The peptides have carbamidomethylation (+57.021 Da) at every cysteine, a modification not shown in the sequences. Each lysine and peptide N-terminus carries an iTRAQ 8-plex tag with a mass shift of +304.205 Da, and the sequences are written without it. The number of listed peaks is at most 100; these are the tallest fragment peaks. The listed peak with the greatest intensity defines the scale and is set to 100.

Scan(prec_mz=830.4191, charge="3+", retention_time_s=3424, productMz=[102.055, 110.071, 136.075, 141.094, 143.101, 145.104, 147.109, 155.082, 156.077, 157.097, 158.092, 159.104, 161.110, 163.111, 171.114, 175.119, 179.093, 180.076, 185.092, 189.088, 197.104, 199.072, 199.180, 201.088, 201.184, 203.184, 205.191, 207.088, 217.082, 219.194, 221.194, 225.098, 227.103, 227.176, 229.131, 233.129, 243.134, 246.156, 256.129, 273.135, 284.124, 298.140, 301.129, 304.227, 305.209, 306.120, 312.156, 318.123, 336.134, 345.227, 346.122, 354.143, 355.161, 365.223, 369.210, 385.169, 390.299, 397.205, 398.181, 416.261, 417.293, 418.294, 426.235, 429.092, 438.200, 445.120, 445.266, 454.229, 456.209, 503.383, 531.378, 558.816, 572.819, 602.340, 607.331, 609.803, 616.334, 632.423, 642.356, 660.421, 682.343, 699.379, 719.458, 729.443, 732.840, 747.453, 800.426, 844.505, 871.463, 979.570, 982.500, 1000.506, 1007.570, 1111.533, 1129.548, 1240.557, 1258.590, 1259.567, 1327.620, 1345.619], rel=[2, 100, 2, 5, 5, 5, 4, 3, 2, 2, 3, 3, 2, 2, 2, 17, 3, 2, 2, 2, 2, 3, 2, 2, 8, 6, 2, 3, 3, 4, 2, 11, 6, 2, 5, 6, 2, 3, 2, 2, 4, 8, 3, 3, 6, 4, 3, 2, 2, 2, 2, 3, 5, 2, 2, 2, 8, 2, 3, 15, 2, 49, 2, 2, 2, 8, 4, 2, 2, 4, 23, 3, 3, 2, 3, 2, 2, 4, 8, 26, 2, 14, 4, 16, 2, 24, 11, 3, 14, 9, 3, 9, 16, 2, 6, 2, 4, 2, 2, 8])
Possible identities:
1. LLESPYHSEEEATGPEAVAR (0.99)
Mods: only the fixed ones
Elemental formula: C101[13C]7H169N28[15N]O38
Theoretical neutral mass: 2488.2389 Da
Error: -1.4 ppm
Explained intensity: 82%
Cleavages seen: 18 of 19
Stretches of unproven order: P15-E16
Fragment annotation:
102.055	imm E
110.071	imm H
136.075	imm Y
155.082	internal GP
157.097	internal SP-CO
158.092	y1-NH3
171.114	internal AV
175.119	y1
185.092	internal SP
189.088	internal ES-CO
197.104	internal HS-CO
199.072	internal ES-H2O
201.088	internal EA
207.088	internal HS-H2O
217.082	internal ES
225.098	internal HS
227.103	internal PE
229.131	y2-NH3
243.134	internal LE
246.156	y2
256.129	internal TGP
273.135	internal YH-CO
284.124	internal GPE
298.140	internal PEA
301.129	internal YH
305.209	whole tag
336.134	internal HSE-H2O
345.227	y3
346.122	internal SEE
354.143	internal HSE
355.161	internal GPEA
385.169	internal TGPE
390.299	a1
397.205	internal PEAV
398.181	internal PYH
416.261	y4
418.294	b1
503.383	a2
531.378	b2
572.819	b7++
607.331	b8-H2O++
616.334	b8++
632.423	a3
642.356	y6
660.421	b3
699.379	y7
719.458	a4
729.443	b4-H2O
732.840	y14-H2O++
747.453	b4
800.426	y8
844.505	b5
871.463	y9
979.570	a6
982.500	y10-H2O
1000.506	y10
1007.570	b6
1111.533	y11-H2O
1129.548	y11
1258.590	y12
1327.620	y13-H2O
1345.619	y13

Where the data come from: The biological material was derived from Rattus rattus. Recorded for this sample: material: INS-1E insulinoma cells; strain: INS-1E. The enzyme used for digestion was trypsin. For these measurements the instrument was LTQ Orbitrap Velos and fragmentation was done by HCD.